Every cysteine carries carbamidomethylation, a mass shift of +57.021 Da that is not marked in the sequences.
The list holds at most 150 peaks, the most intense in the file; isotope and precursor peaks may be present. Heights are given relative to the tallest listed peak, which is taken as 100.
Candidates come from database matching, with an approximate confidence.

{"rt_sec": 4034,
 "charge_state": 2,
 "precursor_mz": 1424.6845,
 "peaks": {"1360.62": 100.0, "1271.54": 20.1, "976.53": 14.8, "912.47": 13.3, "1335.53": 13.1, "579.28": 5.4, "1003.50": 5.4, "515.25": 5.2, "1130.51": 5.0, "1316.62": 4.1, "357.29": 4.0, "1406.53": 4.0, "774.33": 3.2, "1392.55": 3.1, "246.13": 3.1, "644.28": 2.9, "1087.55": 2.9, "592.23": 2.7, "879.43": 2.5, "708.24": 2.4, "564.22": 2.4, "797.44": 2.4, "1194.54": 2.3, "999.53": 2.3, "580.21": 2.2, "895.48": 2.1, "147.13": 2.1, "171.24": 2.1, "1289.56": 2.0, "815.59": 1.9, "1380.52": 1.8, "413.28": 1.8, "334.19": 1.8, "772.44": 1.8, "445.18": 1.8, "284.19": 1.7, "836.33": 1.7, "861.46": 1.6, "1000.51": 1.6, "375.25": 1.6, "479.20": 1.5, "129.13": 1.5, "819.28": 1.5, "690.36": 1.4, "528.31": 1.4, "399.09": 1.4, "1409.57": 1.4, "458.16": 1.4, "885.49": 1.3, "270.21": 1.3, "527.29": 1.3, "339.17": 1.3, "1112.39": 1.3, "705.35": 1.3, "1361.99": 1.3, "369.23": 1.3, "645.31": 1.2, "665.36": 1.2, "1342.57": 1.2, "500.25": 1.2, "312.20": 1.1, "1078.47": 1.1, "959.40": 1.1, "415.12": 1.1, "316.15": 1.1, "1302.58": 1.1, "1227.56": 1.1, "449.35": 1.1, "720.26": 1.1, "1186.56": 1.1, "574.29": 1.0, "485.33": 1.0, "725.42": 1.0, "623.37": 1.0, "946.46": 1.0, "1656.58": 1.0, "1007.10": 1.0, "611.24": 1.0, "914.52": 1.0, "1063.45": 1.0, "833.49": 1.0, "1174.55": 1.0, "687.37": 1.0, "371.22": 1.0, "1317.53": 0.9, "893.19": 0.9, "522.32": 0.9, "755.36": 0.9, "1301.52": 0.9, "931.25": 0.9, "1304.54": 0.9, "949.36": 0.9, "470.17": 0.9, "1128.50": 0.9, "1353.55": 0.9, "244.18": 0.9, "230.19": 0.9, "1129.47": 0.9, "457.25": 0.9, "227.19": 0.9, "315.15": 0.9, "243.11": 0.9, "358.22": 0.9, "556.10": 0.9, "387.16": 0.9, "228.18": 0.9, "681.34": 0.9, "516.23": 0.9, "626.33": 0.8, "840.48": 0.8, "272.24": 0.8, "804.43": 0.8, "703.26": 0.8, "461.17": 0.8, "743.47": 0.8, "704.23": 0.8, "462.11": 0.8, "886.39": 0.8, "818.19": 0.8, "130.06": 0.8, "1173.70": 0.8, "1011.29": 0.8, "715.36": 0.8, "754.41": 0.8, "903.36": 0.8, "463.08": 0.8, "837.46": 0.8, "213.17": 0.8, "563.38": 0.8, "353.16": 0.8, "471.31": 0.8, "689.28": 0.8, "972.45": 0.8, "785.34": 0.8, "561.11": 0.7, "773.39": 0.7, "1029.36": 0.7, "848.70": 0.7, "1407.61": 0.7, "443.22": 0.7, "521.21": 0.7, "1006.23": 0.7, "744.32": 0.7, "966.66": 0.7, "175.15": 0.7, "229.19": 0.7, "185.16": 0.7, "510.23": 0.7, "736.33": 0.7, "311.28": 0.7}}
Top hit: AVIESENSAER(+0.98)DQLLENLQEGM(+15.99)EVK
Probability: 0.75
Competing matches: AVIESENSAERDQ(+0.98)LLENLQEGM(+15.99)EVK (prob. 0.05)
Assignments (top candidate):
| m/z | ion |
|---|---|
| 579.28 | y5 |
| 357.29 | y3-H2O |
| 246.13 | y2 |
| 708.24 | y6 |
| 580.21 | y5 iso1 |
| 147.13 | y1 |
| 171.24 | b2 |
| 358.22 | y3-H2O iso1 |

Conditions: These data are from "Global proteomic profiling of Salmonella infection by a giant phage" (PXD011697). The sample is from Salmonella phage SPN3US. Recorded for this sample: material: cells; medium: M9CA medium with glucose. Proteins were cut into peptides with trypsin. MS instrument: Orbitrap Fusion Lumos. MS2 resolution: low (0.5 m/z tolerance).